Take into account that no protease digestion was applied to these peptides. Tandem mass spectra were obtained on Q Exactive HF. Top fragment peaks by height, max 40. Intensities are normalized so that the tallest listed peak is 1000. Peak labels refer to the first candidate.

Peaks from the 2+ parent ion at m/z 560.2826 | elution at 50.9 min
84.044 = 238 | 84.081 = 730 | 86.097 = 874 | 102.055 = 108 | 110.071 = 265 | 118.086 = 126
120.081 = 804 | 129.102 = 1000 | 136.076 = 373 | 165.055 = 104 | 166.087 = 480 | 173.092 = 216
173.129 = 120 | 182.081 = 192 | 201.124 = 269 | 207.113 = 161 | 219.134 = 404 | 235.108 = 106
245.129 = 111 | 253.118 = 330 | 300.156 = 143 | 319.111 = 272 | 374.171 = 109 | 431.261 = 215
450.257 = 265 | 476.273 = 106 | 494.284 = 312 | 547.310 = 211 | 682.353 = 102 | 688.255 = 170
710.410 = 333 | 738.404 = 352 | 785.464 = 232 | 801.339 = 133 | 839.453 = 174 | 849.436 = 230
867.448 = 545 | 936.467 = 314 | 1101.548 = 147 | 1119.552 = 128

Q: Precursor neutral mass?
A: The value is 1118.551 Da, the product of (m/z − 1.00728) and 2.

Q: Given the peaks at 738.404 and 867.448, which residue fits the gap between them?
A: The residue mass of glutamate (E) is 129.043, which matches the gap of 129.044.

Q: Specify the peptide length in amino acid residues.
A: Peptide length = 9 residues.

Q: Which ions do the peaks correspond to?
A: 166.09: y1, 253.12: y2, 494.28: b4, 738.40: b6, 867.45: b7, 235.11: y2-H2O, 476.27: b4-H2O, 849.44: b7-H2O, 936.47: b8-H2O, 710.41: a6, 839.45: a7, 1119.55: parent, 374.17: internal PFE, 84.04: Imm-E-H2O, 102.06: Imm-E, 110.07: Imm-H, 120.08: Imm-F

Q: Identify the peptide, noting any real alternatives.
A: RVHTPFESF (high, 99%)